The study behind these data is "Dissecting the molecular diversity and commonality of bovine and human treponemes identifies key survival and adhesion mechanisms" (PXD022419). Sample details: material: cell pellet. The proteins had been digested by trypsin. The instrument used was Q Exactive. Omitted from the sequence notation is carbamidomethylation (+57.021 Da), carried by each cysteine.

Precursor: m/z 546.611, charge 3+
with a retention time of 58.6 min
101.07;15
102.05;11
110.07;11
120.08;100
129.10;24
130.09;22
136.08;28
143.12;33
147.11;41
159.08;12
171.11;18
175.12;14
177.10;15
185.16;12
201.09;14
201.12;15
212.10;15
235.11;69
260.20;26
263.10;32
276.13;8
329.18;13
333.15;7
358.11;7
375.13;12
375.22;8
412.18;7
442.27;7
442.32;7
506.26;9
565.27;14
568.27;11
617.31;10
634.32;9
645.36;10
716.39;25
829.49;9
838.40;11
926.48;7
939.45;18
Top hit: VAGTAEGITGFQMDIK (confidence 99%)
Calculated monoisotopic mass: 1636.8131 Da; Share of listed intensity explained: 59%; Backbone bonds with an ion: 9 of 15; Source protein: Polyribonucleotide nucleotidyltransferase (pnp, A0AA87NT67); Location: 493-508; Precursor neutral mass: 1636.811 Da
Fragment annotation:
ion	m/z
immonium Q	101.07
immonium E	102.05
immonium F	120.08
y1-H2O	129.10
y1-NH3	130.09
a2	143.12
y1	147.11
internal GT	159.08
b2	171.11
internal AE	201.09
y2	260.20
internal FQ	276.13
b4	329.18
internal GFQ	333.15
internal QMD	375.13
y3	375.22
y4	506.26
b7-H2O	568.27
y5-NH3	617.31
y5	634.32
y7	838.40
y8	939.45